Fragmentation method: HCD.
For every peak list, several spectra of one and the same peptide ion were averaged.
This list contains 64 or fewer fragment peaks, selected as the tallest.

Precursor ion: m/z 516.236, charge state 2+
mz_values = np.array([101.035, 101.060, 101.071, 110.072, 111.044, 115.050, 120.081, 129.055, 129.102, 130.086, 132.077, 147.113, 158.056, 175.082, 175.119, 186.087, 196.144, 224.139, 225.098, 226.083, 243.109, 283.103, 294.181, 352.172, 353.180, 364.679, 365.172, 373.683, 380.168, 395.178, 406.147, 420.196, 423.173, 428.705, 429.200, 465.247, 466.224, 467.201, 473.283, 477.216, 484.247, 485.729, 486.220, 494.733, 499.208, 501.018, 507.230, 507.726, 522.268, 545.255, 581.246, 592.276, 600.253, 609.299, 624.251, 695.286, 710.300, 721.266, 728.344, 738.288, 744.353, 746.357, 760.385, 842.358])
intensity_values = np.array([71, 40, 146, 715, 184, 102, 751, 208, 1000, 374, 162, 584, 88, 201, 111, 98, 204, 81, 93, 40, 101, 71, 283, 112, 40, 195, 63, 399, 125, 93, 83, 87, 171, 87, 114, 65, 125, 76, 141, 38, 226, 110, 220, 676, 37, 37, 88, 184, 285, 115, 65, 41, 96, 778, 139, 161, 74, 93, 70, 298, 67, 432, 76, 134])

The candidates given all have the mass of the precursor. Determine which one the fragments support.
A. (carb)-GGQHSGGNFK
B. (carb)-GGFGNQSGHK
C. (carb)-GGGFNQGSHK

Option A.

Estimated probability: 0.99
Annotated peaks: b1 at 101.035, immonium Q at 101.071, immonium H at 110.072, internal GG at 115.050, immonium F at 120.081, y1-H2O at 129.102, y1-NH3 at 130.086, y1 at 147.113, b2 at 158.056, internal GQ at 186.087, internal HS at 225.098, y2 at 294.181, y7-H2O²⁺ at 364.679, y7-NH3²⁺ at 365.172, y7²⁺ at 373.683, a4 at 395.178, b4-NH3 at 406.147, b4 at 423.173, y8-H2O²⁺ at 428.705, y8-NH3²⁺ at 429.200, y4 at 465.247, y9²⁺ at 466.224, precursor-H2O²⁺ at 507.230, precursor-NH3²⁺ at 507.726, y5 at 522.268, y6-NH3 at 592.276, y6 at 609.299, b7 at 624.251, a8 at 710.300, b8-NH3 at 721.266, y7-H2O at 728.344, b8 at 738.288, y7 at 746.357